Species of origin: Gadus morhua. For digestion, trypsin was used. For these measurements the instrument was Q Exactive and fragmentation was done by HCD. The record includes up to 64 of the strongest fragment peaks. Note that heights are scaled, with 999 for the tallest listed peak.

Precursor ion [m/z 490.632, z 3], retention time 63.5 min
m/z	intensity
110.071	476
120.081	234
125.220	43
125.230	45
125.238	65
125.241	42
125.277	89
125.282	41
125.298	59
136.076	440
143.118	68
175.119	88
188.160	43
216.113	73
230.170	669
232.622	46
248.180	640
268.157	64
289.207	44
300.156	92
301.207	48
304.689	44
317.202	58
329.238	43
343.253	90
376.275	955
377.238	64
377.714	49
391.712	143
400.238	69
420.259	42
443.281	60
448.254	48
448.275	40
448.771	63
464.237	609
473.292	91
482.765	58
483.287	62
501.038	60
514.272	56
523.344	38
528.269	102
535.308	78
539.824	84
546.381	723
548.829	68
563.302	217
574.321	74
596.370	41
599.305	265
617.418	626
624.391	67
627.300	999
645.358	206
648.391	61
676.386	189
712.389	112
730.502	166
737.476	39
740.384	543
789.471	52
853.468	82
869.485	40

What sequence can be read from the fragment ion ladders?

Converting the precursor at m/z 490.632 (3+) to neutral mass gives 1468.874 Da.

Reading from the C-terminal end, the y series starts at water plus a proton (19.018):
y1 376.275: +357.257 = K(+229.16)
y3 546.381: +170.106 = maybe A + V, or G + L/I; order not shown
y4 617.418: +71.037 = A
y5 730.502: +113.084 = L/I
Gap between the last y ion and the whole peptide (MH+): 739.38 = a stretch that the mass alone does not identify

b fragments, read from the N-terminus, starting with one proton (1.007):
b1 317.202: +316.195 = S with the terminal +229.16
b2 464.237: +147.035 = M(+15.99)
b3 627.300: +163.063 = Y
b4 740.384: +113.084 = L/I
b5 853.468: +113.084 = L/I

Partial sequence: [+229.1629]-SM[+15.9949]YLLA{170.106}K[+229.1629]. L = Leu or Ile.

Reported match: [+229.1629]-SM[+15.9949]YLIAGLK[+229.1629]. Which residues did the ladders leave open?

170.106 Da is GL, whose residues add up to 170.106.
Its calculated mass is 1468.873 Da, and the precursor gives 1468.874.

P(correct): 0.99
Annotated peaks:
136.08 → immonium Y
230.17 → whole tag
289.21 → a1
317.20 → b1
376.28 → y1
400.24 → b2-CH4SO
464.24 → b2
546.38 → y3
563.30 → b3-CH4SO
599.31 → a3
617.42 → y4
627.30 → b3
676.39 → b4-CH4SO
712.39 → a4
730.50 → y5
740.38 → b4
789.47 → b5-CH4SO
853.47 → b5